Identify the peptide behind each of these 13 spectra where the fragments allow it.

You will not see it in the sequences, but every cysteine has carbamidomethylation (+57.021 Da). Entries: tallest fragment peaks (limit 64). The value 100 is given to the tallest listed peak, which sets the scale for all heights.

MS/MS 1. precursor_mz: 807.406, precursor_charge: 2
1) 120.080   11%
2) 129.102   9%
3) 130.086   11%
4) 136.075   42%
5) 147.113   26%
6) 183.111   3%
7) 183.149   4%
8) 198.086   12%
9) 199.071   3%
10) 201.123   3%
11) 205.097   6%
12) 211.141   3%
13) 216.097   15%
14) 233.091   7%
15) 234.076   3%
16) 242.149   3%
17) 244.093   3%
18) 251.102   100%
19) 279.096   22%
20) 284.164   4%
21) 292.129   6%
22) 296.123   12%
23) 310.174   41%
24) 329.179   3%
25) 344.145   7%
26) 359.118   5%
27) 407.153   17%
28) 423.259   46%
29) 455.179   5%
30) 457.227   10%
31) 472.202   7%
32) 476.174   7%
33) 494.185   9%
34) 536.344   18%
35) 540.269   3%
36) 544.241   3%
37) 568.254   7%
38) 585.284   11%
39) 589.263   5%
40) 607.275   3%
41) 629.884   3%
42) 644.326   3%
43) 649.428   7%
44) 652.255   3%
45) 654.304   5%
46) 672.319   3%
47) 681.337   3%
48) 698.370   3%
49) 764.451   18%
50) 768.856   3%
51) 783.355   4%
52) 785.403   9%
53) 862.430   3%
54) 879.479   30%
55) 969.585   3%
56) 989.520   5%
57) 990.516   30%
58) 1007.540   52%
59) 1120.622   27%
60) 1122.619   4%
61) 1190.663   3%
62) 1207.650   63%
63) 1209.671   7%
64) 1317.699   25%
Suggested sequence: N[Deamidated]YQSLQDDLILYK, probability 99%
Formula: C73H112N16O25
Theoretical neutral mass: 1612.7985 Da
Taxon: Flavobacterium johnsoniae
Fragment ions: a2 = 251.10 | y10 = 1207.65 | y8 = 1007.54 | y3 = 423.26 | imm. Y = 136.08 | y2 = 310.17 | y7 = 879.48 | y8-NH3 = 990.52 | y9 = 1120.62 | y1 = 147.11 | y11-H2O = 1317.70 | b2 = 279.10 | y6 = 764.45 | y4 = 536.34 | b3 = 407.15 | QS internal = 216.10 | QS-H2O internal = 198.09 | y1-NH3 = 130.09 | DDLI internal = 457.23 | y1-H2O = 129.10 | b4 = 494.19 | b4-H2O = 476.17 | LQDD internal = 472.20 | DDL internal = 344.15 | y5 = 649.43 | YQ internal = 292.13 | b5-H2O = 589.26 | y8-H2O = 989.52 | QDD internal = 359.12 | SL-H2O internal = 183.11 | LQ internal = 242.15 | SL internal = 201.12 | b5 = 607.28 | QD internal = 244.09 | QSL internal = 329.18

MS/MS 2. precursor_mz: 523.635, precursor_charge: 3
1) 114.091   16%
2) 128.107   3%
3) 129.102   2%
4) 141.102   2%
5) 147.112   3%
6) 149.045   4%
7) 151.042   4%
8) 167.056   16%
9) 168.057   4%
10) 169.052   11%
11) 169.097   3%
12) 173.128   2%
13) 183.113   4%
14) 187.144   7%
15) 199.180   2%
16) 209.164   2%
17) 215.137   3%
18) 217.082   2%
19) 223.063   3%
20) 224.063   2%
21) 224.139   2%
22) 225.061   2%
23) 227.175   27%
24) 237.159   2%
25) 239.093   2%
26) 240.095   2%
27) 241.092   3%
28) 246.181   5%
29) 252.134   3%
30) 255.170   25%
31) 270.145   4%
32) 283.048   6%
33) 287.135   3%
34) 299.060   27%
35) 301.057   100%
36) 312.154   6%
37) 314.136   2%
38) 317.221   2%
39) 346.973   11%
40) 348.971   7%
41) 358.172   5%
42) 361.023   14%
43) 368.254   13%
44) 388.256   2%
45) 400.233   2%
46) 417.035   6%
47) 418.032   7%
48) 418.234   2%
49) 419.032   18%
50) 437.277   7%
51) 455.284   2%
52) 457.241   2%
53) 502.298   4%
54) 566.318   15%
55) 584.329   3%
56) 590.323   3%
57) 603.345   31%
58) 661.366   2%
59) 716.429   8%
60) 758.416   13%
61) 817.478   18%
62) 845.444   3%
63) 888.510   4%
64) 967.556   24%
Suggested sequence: [Acetyl]-VILSEPATITNAAVK, probability 85%
Formula: C70H121N17O23
Theoretical neutral mass: 1567.8821 Da
Taxon: Flavobacterium johnsoniae
Fragment ions: y6 = 603.35 | a2 = 227.18 | b2 = 255.17 | y10-H2O = 967.56 | y8 = 817.48 | a1 = 114.09 | b5-H2O = 566.32 | b3 = 368.25 | y7 = 716.43 | b4-H2O = 437.28 | y2 = 246.18 | TNAA internal = 358.17 | y5 = 502.30 | y9 = 888.51 | PAT internal = 270.15 | y1 = 147.11 | PAT-H2O internal = 252.13 | TNA internal = 287.14 | b5 = 584.33 | y8-H2O^2 = 400.23 | y4 = 388.26 | SEP internal = 314.14 | y1-H2O = 129.10 | b4 = 455.28 | b2-H2O = 237.16 | y3 = 317.22

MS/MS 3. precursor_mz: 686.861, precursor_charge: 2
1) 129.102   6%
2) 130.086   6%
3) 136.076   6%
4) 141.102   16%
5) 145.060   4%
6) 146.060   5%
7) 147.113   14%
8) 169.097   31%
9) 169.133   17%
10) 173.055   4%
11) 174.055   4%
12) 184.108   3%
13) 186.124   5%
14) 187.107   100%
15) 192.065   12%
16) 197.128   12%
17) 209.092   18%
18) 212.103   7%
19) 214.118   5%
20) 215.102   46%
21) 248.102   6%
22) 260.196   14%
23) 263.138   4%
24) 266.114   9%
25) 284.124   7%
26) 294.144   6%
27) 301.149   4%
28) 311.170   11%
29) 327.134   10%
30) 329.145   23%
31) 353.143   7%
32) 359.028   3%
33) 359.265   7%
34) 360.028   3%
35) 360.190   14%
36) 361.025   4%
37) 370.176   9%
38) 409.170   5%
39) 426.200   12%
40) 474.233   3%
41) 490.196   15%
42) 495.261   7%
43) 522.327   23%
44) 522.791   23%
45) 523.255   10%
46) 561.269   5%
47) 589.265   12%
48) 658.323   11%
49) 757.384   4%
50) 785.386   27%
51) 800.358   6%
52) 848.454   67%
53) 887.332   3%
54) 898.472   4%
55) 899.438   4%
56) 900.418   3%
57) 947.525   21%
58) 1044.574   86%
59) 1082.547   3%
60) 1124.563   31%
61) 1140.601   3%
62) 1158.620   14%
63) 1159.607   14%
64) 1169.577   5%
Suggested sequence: N[Deamidated]VNPVYYYVIK, probability 95%
Formula: C67H97N13O18
Theoretical neutral mass: 1371.7075 Da
Taxon: Flavobacterium johnsoniae
Fragment ions: a2 = 187.11 | y8 = 1044.57 | y6 = 848.45 | b2 = 215.10 | PVYYYV internal = 785.39 | b3 = 329.15 | y4 = 522.33 | y8^2 = 522.79 | y7 = 947.53 | PV-CO internal = 169.13 | YYY internal = 490.20 | y9 = 1158.62 | PVY internal = 360.19 | y1 = 147.11 | y2 = 260.20 | b4 = 426.20 | VYYY internal = 589.27 | PV internal = 197.13 | VNP internal = 311.17 | PVYY internal = 523.26 | YY internal = 327.13 | y3 = 359.27 | NP internal = 212.10 | y1-H2O = 129.10 | y1-NH3 = 130.09 | imm. Y = 136.08 | VN internal = 214.12 | b4-NH3 = 409.17 | VN-CO internal = 186.12 | a3 = 301.15 | VY internal = 263.14 | NPVY internal = 474.23 | NP-CO internal = 184.11

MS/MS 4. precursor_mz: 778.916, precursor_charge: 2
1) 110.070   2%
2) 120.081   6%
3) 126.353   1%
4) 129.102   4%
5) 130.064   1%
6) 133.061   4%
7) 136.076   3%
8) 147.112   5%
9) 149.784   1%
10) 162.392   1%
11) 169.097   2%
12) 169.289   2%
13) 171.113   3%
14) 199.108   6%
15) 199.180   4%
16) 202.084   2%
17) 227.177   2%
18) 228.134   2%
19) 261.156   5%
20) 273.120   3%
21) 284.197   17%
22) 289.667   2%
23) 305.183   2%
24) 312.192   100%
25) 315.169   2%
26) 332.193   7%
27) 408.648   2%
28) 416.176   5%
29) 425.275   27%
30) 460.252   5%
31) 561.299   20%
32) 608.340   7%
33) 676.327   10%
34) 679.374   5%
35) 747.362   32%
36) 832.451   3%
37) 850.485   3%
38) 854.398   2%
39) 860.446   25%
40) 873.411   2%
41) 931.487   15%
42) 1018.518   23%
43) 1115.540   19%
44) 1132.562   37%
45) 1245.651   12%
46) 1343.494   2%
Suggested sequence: [Formyl]-GLLINSAIADTQANK, probability 85%
Formula: C66H113N19O24
Theoretical neutral mass: 1555.8206 Da
Taxon: Flavobacterium johnsoniae
Fragment ions: b3 = 312.19 | y11 = 1132.56 | y7 = 747.36 | b4 = 425.28 | y8 = 860.45 | y10 = 1018.52 | y5 = 561.30 | y11-NH3 = 1115.54 | a3 = 284.20 | y9 = 931.49 | y12 = 1245.65 | y6 = 676.33 | y3 = 332.19 | b6-H2O = 608.34 | b2 = 199.11 | b7-H2O = 679.37 | y1 = 147.11 | y4 = 460.25 | y2 = 261.16 | ADTQ internal = 416.18 | y1-H2O = 129.10 | LL-CO internal = 199.18 | a2 = 171.11 | NSA internal = 273.12 | IN internal = 228.13 | NS internal = 202.08 | y3-NH3 = 315.17 | LL internal = 227.18

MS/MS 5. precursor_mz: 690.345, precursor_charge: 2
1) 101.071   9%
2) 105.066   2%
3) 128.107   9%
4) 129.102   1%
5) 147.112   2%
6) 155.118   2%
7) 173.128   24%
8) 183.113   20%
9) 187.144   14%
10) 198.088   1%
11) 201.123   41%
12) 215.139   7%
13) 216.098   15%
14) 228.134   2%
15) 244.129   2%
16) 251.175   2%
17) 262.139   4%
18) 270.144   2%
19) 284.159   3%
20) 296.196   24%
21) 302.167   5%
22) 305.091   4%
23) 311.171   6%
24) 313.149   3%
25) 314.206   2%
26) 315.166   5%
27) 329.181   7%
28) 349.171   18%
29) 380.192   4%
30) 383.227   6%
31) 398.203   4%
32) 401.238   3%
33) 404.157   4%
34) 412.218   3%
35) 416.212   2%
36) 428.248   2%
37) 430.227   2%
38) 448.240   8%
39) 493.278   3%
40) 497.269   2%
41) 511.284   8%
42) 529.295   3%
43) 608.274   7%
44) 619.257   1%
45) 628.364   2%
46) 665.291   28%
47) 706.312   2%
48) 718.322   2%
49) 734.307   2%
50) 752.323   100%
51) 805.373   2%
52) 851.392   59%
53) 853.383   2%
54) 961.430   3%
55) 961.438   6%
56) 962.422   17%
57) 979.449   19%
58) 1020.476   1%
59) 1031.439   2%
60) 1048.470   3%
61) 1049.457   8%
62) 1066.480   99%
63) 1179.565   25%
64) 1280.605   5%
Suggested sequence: VTISQVSGCVSS[Formyl]K, probability 90%
Formula: C56H98N16O22S
Theoretical neutral mass: 1378.6762 Da
Taxon: Flavobacterium johnsoniae
Fragment ions: y7 = 752.32 | y10 = 1066.48 | y8 = 851.39 | b2 = 201.12 | y6 = 665.29 | y11 = 1179.57 | a2 = 173.13 | b3-H2O = 296.20 | b2-H2O = 183.11 | y9 = 979.45 | y3 = 349.17 | y9-NH3 = 962.42 | SQ internal = 216.10 | TI-CO internal = 187.14 | imm. Q = 101.07 | y4 = 448.24 | b5-H2O = 511.28 | y10-NH3 = 1049.46 | y5 = 608.27 | TI internal = 215.14 | ISQ internal = 329.18 | ISQ-H2O internal = 311.17 | b4-H2O = 383.23 | y9-H2O = 961.44 | SQV internal = 315.17 | y12 = 1280.61 | SGC internal = 305.09 | VSGC internal = 404.16 | y2 = 262.14 | y10-H2O = 1048.47 | b5 = 529.30 | b4 = 401.24 | y1 = 147.11 | ISQV internal = 428.25 | b3 = 314.21 | y7-H2O = 734.31 | y2-H2O = 244.13 | y4-H2O = 430.23 | QV internal = 228.13 | b6 = 628.36 | y1-H2O = 129.10 | SQ-H2O internal = 198.09

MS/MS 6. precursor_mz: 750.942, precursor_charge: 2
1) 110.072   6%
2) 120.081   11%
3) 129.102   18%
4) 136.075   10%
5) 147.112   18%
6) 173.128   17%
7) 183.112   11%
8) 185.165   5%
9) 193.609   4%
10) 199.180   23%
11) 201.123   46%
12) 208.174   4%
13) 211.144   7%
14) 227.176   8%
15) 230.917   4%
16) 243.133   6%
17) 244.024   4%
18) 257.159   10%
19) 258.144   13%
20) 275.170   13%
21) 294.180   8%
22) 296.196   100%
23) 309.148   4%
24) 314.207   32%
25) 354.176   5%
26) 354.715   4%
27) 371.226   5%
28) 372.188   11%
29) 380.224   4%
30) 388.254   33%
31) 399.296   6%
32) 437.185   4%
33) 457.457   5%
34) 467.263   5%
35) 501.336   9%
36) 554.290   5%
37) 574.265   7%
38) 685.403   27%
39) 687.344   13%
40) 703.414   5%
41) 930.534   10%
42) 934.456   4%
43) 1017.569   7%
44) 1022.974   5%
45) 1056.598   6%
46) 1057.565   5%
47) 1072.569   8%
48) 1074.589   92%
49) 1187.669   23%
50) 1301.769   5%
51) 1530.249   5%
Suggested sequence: ISLIGSNLW[Oxidation]IIQK, probability 90%
Formula: C70H117N17O19
Theoretical neutral mass: 1499.8712 Da
Taxon: Flavobacterium johnsoniae
Fragment ions: b3-H2O = 296.20 | y9 = 1074.59 | b2 = 201.12 | y3 = 388.25 | b3 = 314.21 | y10 = 1187.67 | LI-CO internal = 199.18 | y1-H2O = 129.10 | y1 = 147.11 | a2 = 173.13 | y2 = 275.17 | y2-NH3 = 258.14 | b2-H2O = 183.11 | IGSN internal = 372.19 | y2-H2O = 257.16 | y7 = 930.53 | y4 = 501.34 | LI internal = 227.18 | y8 = 1017.57 | y5 = 703.41 | y9-NH3 = 1057.57 | y3-NH3 = 371.23

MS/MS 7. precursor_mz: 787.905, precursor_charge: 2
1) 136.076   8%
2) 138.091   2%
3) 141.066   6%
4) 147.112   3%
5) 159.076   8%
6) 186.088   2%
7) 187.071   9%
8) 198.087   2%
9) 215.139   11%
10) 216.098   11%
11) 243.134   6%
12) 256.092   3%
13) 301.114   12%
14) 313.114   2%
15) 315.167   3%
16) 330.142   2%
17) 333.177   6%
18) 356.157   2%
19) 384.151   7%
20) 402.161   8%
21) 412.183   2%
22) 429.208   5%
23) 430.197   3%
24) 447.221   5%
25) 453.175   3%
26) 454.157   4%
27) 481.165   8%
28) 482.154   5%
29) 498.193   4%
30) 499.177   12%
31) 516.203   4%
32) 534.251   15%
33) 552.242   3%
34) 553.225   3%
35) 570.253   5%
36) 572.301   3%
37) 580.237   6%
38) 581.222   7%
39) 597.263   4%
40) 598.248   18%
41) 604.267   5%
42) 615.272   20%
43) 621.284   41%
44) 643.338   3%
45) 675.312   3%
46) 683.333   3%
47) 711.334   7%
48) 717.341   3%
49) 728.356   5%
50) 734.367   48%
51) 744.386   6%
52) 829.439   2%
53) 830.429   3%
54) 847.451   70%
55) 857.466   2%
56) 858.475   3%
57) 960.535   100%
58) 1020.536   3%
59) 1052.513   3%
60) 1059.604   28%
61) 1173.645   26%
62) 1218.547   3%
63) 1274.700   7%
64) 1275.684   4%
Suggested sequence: N[Deamidated]ANTNVIILSSNGEK, probability 90% or NAN[Deamidated]TNVIILSSNGEK, probability 10%
Localization is not certain.
Formula: C65H111N19O26
Theoretical neutral mass: 1573.7948 Da
Taxon: Flavobacterium johnsoniae
Fragment ions, taking the likeliest candidate: y9 = 960.54 | y8 = 847.45 | y7 = 734.37 | y6 = 621.28 | y10 = 1059.60 | y11 = 1173.65 | b6 = 615.27 | b6-NH3 = 598.25 | y5 = 534.25 | b3 = 301.11 | b5-NH3 = 499.18 | NT internal = 216.10 | b2 = 187.07 | b4 = 402.16 | a2 = 159.08 | b7-NH3 = 711.33 | b4-H2O = 384.15 | y12 = 1274.70 | y3 = 333.18 | b7 = 728.36 | y4-H2O = 429.21 | y4 = 447.22 | b5 = 516.20 | b5-H2O = 498.19 | b6-H2O = 597.26 | y1 = 147.11 | y3-H2O = 315.17 | y4-NH3 = 430.20 | y8-NH3 = 830.43 | y7-NH3 = 717.34 | NT-H2O internal = 198.09 | NTN internal = 330.14 | AN internal = 186.09 | y8-H2O = 829.44

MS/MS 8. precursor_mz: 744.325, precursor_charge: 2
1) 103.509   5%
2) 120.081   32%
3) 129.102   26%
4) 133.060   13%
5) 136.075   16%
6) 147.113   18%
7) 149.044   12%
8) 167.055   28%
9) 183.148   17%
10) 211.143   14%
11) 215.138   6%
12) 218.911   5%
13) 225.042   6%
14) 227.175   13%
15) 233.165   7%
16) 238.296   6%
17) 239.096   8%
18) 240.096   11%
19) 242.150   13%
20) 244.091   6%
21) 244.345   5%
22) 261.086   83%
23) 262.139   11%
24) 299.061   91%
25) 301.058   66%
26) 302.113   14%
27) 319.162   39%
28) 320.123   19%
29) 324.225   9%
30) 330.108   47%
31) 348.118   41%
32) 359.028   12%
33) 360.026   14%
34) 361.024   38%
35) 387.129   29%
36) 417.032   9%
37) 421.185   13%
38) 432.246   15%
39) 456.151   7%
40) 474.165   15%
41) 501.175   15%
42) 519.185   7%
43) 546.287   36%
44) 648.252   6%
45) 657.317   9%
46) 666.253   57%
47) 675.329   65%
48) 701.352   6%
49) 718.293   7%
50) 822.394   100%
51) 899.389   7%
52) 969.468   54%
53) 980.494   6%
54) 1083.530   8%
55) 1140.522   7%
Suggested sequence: YN[Ammonia-loss]SGNFFENLGDK, probability 75%
Fragment ions: y7 = 822.39 | b2 = 261.09 | y6 = 675.33 | b6 = 666.25 | y8 = 969.47 | b3-H2O = 330.11 | b3 = 348.12 | y3 = 319.16 | y5 = 546.29 | imm. F = 120.08 | b4-H2O = 387.13 | y1-H2O = 129.10 | a3 = 320.12 | y1 = 147.11 | imm. Y = 136.08 | b5-H2O = 501.18 | y4 = 432.25 | y2 = 262.14 | y6-H2O = 657.32 | y10 = 1140.52 | b5 = 519.19 | EN internal = 244.09

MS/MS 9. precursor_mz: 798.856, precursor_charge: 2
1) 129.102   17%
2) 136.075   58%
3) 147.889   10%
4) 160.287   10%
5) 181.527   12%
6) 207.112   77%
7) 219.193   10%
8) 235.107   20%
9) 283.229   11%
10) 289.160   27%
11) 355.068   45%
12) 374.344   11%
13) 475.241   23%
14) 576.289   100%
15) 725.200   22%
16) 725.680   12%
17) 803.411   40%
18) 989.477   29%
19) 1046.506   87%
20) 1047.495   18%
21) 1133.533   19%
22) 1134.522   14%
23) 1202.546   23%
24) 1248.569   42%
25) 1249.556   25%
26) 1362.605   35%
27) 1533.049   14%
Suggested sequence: AYNN[Deamidated]SGGENITWNR, probability 35%
Fragment ions: y4 = 576.29 | y9 = 1046.51 | a2 = 207.11 | imm. Y = 136.08 | y11 = 1248.57 | y6 = 803.41 | y12 = 1362.61 | y8 = 989.48 | y2 = 289.16 | y3 = 475.24 | b2 = 235.11 | y10 = 1133.53

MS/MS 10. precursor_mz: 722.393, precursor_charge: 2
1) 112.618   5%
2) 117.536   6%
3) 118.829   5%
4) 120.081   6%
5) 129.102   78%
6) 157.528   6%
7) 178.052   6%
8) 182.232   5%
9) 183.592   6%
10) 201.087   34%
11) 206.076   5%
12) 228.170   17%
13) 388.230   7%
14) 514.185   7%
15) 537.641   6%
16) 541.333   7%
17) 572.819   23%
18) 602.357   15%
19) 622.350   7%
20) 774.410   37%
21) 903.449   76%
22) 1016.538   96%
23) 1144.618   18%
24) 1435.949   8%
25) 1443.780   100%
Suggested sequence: AEVKLEGDTLVNR, probability 75%
Fragment ions: precursor = 1443.78 | y9 = 1016.54 | y8 = 903.45 | y7 = 774.41 | b2 = 201.09 | y10^2 = 572.82 | y10 = 1144.62 | VK internal = 228.17 | y5 = 602.36 | b5 = 541.33 | y11^2 = 622.35 | y3 = 388.23

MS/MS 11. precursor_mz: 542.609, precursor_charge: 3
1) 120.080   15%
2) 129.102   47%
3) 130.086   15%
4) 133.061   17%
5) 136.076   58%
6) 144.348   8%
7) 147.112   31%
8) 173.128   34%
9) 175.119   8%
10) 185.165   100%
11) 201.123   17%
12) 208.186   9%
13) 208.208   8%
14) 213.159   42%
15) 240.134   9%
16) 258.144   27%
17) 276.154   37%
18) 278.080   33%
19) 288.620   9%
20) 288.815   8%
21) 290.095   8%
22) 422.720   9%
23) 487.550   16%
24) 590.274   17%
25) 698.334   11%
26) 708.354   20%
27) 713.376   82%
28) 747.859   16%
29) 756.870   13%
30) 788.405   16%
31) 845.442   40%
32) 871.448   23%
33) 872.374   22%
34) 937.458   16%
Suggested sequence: LSSDLHNAVVAQN[Deamidated]EK, probability 98%
Formula: C68H112N20O26
Theoretical neutral mass: 1624.8057 Da
Fragment ions: y1-H2O = 129.10 | y2 = 276.15 | a2 = 173.13 | y1 = 147.11 | y2-H2O = 258.14 | y5 = 590.27 | b2 = 201.12 | y14-H2O^2 = 747.86 | y7 = 788.41 | b9 = 937.46 | y1-NH3 = 130.09 | y14^2 = 756.87 | SSD internal = 290.10

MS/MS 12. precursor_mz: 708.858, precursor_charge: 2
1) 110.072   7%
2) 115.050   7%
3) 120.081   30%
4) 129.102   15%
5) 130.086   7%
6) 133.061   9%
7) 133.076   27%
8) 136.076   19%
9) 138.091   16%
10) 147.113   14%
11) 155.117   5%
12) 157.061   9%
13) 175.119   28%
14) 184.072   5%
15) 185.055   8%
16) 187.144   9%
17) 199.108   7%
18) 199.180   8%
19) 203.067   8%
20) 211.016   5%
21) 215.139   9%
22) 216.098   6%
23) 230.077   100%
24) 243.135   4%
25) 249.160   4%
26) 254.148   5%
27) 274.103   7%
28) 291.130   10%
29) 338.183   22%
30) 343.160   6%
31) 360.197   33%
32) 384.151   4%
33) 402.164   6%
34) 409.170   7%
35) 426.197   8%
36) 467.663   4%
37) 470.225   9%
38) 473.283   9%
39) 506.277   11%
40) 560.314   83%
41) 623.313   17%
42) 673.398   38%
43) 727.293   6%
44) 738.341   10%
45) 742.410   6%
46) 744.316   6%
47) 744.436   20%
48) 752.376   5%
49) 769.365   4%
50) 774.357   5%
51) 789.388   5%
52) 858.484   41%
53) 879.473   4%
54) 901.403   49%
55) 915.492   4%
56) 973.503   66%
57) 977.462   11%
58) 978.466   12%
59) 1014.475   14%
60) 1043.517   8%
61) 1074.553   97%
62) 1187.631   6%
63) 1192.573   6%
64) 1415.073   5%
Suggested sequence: NN[Deamidated]LTDNAISIGQR, probability 55% or N[Deamidated]NLTDNAISIGQR, probability 40%
Localization is not certain.
Fragment ions, taking the likeliest candidate: b2 = 230.08 | y10 = 1074.55 | y5 = 560.31 | y9 = 973.50 | y8 = 858.48 | y6 = 673.40 | y3 = 360.20 | y1 = 175.12 | y7 = 744.44 | y4 = 473.28 | LT-CO internal = 187.14 | LT internal = 215.14 | b4-H2O = 426.20 | TDNA internal = 402.16 | y11 = 1187.63 | b3 = 343.16 | b7 = 744.32 | b7-NH3 = 727.29

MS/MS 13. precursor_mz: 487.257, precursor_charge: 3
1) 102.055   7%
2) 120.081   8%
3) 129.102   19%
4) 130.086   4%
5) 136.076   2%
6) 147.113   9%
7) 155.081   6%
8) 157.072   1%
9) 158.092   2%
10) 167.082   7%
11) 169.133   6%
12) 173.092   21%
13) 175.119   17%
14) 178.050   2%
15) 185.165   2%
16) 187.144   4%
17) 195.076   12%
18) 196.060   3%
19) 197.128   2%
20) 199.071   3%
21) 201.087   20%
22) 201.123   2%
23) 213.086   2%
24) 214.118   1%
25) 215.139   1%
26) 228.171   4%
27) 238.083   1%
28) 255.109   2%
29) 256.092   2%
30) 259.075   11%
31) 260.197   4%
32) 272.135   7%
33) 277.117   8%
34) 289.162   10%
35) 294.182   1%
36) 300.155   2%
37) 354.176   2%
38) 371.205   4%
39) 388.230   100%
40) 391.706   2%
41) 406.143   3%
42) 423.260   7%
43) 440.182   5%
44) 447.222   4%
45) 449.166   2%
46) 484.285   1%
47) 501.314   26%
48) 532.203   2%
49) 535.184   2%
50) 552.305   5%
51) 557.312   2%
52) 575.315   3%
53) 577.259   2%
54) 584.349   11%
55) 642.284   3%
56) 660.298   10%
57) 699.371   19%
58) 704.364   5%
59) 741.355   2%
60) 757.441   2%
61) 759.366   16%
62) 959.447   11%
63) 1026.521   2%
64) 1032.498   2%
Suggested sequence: AEVKFEGDT[Dehydrated]LVNR, probability 90%
Formula: C64H102N18O21
Theoretical neutral mass: 1458.7467 Da
Taxon: Aequorea victoria
Fragment ions: y3 = 388.23 | y4 = 501.31 | a2 = 173.09 | b2 = 201.09 | y6 = 699.37 | y1 = 175.12 | b9 = 959.45 | y5 = 584.35 | y2 = 289.16 | imm. F = 120.08 | FE internal = 277.12 | y2-NH3 = 272.14 | imm. E = 102.06 | T[Dehydrated]L-CO internal = 169.13 | b6 = 704.36 | y3-NH3 = 371.21 | VK internal = 228.17 | b5 = 575.32 | DT[Dehydrated] internal = 199.07 | y1-NH3 = 158.09 | GDT[Dehydrated] internal = 256.09 | b3 = 300.16 | T[Dehydrated]L internal = 197.13 | b5-H2O = 557.31 | FEGD internal = 449.17 | VN internal = 214.12 | y4-NH3 = 484.29 | GDT[Dehydrated]-H2O internal = 238.08

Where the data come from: Species: Flavobacterium johnsoniae. Digestion enzyme: trypsin. The instrument in this experiment was Q Exactive Plus. The software merged each recognised isotope cluster into one peak at charge 1.